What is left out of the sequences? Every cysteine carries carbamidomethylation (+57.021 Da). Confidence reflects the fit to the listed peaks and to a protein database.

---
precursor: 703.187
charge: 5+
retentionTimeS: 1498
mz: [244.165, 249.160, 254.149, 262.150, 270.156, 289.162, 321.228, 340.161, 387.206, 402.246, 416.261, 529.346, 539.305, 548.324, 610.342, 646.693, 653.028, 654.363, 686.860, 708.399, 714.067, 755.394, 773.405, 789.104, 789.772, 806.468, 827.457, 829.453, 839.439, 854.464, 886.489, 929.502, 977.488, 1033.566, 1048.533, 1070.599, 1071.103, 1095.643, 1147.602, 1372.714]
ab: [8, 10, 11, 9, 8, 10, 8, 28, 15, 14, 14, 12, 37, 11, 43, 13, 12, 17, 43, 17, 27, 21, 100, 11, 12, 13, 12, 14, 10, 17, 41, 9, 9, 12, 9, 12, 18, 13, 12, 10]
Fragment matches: 289.16 y_2; 402.25 y_3; 539.31 y_4; 270.16 y_4++; 610.34 y_5; 773.41 y_6; 387.21 y_6++; 886.49 y_7; 1033.57 y_8; 1147.60 y_9; 1372.71 y_11; 686.86 y_11++; 755.39 b_7; 854.46 b_8; 806.47 b_15++; 1070.60 b_20++; 714.07 b_20+++; 789.10 b_22+++; 321.23 b_3-H2O; 340.16 internal PQN; 1071.10 b_20++ 13C
Proposed peptide: KPLTAEDVKPKPIGHWGTIAPQNFIYAHLNR
Est. probability: 90%
PTMs: none | Precursor neutral mass: 3510.899 Da | Residues the ladder does not order: K1-D7, K9-H15, W16-A20, P21-Q22, N30-R31

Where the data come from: The protease used was trypsin. Peptides were fragmented with HCD and the spectra were recorded on Q Exactive.